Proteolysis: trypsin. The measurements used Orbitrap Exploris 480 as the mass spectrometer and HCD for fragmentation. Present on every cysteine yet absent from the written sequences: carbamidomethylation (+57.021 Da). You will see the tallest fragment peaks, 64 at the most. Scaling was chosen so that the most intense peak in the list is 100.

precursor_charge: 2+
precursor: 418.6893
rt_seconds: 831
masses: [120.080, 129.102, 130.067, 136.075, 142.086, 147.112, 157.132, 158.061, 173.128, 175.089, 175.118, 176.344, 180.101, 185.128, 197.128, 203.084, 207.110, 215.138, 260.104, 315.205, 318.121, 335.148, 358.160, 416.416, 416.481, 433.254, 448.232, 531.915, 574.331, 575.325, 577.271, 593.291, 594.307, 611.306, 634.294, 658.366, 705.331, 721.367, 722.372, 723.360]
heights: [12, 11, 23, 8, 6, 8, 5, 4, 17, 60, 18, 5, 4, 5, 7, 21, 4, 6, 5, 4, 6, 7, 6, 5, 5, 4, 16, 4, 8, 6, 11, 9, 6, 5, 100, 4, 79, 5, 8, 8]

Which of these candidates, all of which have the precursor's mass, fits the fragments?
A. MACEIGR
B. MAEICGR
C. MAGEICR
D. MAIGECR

Candidate C: MAGEICR. Matched b and y ions: 4 for A, 4 for B, 8 for C and 5 for D.

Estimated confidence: near certain, 99%
Fragment ions: {"175.089": "a_2", "175.118": "y_1", "203.084": "b_2", "260.104": "b_3", "318.121": "y_2-NH3", "335.148": "y_2", "448.232": "y_3", "577.271": "y_4", "634.294": "y_5", "705.331": "y_6"}